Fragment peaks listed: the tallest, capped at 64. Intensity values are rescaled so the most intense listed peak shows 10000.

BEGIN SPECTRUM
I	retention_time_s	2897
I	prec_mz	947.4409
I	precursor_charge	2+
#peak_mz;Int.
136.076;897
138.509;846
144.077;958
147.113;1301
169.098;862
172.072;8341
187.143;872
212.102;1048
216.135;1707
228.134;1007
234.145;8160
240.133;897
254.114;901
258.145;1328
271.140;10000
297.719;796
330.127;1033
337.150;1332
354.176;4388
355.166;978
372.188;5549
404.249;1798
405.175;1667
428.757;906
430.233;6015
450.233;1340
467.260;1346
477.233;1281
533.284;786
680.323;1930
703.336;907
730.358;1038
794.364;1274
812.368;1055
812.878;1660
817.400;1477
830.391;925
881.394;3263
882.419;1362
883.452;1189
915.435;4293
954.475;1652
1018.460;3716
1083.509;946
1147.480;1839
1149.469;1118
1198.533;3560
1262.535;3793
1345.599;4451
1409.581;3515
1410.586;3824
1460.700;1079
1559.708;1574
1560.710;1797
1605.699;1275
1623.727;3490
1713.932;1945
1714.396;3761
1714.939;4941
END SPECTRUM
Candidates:
1. NGVTLFDEHSNEM(+15.99)GISK [0.99]
Elemental formula: C79H124N22O30S; Mass error: +5.2 ppm; Matched intensity: 60%; Bond coverage: 11 of 16; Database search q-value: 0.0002; Protein match: Sideroflexin-1-3 (Sfxn1-3, Q9VN13); Location: 202-218; Taxon: Drosophila melanogaster; Measured neutral mass: 1892.867 Da; Order taken from the database: N1-G2, L5-F6, D7-E8, E12-M13, G14-I15
Fragment annotation: 144.077: a2, 147.113: y1, 172.072: b2, 216.135: y2-H2O, 234.145: y2, 240.133: int(GVT-H2O), 254.114: b3-NH3, 258.145: int(GVT), 271.140: b3, 354.176: b4-H2O, 355.166: b4-NH3, 372.188: b4, 404.249: y4, 467.260: b5-H2O, 477.233: int(TLFD), 680.323: y6, 794.364: y7, 812.368: y14^2, 817.400: y8-CH4SO, 881.394: y8, 915.435: precursor-CH4SO^2, 1018.460: y9, 1083.509: y10-CH4SO, 1198.533: y11-CH4SO, 1262.535: y11, 1345.599: y12-CH4SO, 1623.727: y14

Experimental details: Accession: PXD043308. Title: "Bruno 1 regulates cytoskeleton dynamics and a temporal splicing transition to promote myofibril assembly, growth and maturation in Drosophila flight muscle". Organism(s): Drosophila melanogaster. Sample details: material: flight muscle. Proteolysis: trypsin. Spectra were acquired by HCD fragmentation; the instrument was Q Exactive HF.